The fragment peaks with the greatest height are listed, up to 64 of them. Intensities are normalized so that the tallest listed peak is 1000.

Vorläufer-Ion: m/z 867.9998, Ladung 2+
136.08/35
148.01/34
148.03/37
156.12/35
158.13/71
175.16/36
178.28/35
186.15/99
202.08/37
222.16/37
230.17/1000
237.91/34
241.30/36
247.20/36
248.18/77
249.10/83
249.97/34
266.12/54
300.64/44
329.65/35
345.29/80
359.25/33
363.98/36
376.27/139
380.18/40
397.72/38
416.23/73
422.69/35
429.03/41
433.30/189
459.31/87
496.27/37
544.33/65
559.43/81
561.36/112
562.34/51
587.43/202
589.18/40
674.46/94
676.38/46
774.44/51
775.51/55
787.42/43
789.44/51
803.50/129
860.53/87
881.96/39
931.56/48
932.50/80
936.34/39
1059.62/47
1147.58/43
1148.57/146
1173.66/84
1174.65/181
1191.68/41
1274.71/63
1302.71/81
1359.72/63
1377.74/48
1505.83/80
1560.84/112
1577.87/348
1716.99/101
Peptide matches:
* [TMT6plex]-K[TMT6plex]SEGSP[Oxidation]NQGK[TMT6plex] [medium]
Neutral mass: 1733.985 Da
Identified fragments: y(1) (376.27), y(2) (433.30), y(3) (561.36), y(7) (932.50), y(9) (1148.57), b(1) (587.43), b(2) (674.46), b(3) (803.50), b(4) (860.53), b(7) (1174.65), b(8) (1302.71), b(9) (1359.72), y(1)-NH3 (359.25), y(3)-NH3 (544.33), a(1) (559.43), a(3) (775.51), a(8) (1274.71), whole tag (230.17)

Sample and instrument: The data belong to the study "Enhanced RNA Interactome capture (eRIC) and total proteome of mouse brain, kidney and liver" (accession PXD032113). Taxon: Mus musculus. The peptides come from proteins digested with trypsin. The instrument used was Orbitrap Fusion Lumos.